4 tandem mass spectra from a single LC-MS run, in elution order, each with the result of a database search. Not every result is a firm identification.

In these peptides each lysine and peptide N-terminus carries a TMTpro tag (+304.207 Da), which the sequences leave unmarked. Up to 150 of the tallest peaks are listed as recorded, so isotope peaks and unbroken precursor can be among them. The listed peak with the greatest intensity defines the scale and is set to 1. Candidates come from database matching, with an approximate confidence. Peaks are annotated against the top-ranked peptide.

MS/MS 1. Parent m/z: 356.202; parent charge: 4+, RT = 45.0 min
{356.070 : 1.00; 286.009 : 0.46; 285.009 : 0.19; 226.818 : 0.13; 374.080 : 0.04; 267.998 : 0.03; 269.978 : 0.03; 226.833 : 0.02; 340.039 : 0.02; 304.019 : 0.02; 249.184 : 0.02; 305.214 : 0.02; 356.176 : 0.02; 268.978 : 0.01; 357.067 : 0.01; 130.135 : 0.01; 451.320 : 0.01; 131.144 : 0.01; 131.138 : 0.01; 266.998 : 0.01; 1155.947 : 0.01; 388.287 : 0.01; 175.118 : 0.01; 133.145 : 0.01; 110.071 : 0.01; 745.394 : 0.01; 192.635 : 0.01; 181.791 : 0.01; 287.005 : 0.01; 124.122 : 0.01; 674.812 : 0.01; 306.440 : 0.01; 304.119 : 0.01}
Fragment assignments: nothing assigned
Ranking: unassigned
Measured neutral mass: 1420.779 Da

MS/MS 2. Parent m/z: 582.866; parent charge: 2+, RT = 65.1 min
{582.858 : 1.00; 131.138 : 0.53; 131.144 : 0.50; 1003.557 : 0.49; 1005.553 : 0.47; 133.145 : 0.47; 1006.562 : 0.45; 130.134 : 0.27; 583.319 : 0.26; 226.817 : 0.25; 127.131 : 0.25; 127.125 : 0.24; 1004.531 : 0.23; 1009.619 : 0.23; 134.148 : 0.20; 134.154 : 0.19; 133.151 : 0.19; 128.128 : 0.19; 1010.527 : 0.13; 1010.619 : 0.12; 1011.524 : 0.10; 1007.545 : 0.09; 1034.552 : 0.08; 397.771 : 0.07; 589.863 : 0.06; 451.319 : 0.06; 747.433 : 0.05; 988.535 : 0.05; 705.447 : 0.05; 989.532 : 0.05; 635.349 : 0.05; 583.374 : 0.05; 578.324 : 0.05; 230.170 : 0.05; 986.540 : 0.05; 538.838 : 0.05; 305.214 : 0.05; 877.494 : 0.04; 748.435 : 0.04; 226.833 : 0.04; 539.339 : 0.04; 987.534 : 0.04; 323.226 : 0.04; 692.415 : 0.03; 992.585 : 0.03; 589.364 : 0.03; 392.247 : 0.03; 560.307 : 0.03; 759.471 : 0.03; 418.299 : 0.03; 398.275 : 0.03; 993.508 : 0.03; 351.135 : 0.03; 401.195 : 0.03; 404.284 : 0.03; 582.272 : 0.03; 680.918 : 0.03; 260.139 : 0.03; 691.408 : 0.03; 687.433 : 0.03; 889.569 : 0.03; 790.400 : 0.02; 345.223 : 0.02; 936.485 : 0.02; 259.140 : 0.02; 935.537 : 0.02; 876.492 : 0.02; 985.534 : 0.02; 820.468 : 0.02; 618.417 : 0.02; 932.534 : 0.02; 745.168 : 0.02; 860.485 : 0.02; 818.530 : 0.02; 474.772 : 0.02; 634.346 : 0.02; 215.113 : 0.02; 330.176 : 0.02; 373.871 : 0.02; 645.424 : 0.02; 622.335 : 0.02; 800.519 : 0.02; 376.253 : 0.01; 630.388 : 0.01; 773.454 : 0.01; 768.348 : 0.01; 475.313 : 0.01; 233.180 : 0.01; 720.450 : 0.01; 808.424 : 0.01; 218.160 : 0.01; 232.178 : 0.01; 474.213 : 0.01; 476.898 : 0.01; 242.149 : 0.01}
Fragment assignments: 747.433: y7, 418.299: b1, 618.417: b3, 705.447: b4, 818.530: b5, 889.569: b6, 259.140: y2-NH3, 330.176: y3-NH3, 687.433: b4-H2O, 800.519: b5-H2O, 305.214: tag ion, 127.125: reporter ion, 127.131: reporter ion, 128.128: reporter ion, 130.134: reporter ion, 131.138: reporter ion, 131.144: reporter ion, 133.145: reporter ion, 133.151: reporter ion, 134.148: reporter ion, 134.154: reporter ion, 748.435: y7 isotope
Ranking:
* LSISIATR [75%]
Measured neutral mass: 1163.717 Da

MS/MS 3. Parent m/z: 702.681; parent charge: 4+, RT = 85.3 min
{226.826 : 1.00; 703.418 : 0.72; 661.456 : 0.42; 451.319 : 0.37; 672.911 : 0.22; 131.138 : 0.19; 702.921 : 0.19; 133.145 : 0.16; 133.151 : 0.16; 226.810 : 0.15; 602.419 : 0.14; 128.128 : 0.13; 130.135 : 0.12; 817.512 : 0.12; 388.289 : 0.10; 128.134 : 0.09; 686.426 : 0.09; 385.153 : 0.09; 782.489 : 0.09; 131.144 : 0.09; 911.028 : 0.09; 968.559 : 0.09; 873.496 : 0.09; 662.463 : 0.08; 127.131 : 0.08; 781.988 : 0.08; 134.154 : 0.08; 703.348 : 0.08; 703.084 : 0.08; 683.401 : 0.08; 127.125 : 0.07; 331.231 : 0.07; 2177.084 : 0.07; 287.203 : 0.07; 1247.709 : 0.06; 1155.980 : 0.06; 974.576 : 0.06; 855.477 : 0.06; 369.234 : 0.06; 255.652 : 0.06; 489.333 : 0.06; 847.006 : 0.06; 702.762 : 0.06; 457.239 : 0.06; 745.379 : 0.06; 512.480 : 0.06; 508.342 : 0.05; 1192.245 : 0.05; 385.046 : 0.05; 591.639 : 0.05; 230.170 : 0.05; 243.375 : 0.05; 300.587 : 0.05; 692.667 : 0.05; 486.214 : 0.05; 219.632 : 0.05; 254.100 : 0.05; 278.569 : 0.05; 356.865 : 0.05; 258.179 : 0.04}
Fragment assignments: 451.319: y1, 661.456: y3, 331.231: y3++, 489.333: b2, 602.419: b3, 817.512: b5, 781.988: b9++, 911.028: b11++, 127.125: reporter ion, 127.131: reporter ion, 128.128: reporter ion, 128.134: reporter ion, 130.135: reporter ion, 131.138: reporter ion, 131.144: reporter ion, 133.145: reporter ion, 133.151: reporter ion, 134.154: reporter ion, 662.463: y3 isotope, 782.489: b9++ isotope
Ranking:
* LALTNLEAKEENLVPLK [90%]
Share of listed intensity explained: 38%; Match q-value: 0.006; Protein: Uncharacterized protein (Bd0739, Q6MPV1); Protein's organism: Bdellovibrio bacteriovorus; Measured neutral mass: 2806.695 Da

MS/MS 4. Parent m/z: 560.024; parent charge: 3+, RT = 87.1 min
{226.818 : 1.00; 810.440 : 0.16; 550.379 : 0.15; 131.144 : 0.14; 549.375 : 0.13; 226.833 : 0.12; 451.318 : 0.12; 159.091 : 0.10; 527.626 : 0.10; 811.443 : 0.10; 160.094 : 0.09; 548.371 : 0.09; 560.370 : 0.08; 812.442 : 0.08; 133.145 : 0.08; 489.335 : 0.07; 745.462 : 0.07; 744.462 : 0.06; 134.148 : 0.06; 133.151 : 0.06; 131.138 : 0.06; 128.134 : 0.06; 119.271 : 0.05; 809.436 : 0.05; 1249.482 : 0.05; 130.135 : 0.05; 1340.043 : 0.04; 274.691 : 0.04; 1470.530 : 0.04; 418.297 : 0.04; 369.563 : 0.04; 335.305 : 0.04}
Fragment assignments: nothing assigned
Ranking: no peptide assigned
Measured neutral mass: 1677.050 Da

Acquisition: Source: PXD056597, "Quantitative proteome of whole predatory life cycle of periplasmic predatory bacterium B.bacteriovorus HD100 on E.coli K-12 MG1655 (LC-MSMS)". Organism: Bdellovibrio bacteriovorus HD100. The sample: strain: HD100 and K-12 MG1655; material: cell pellet; genotype: wild type; medium: Ca/HEPES buffer. Enzymatic digestion was performed using trypsin. Measured on Orbitrap Fusion Lumos.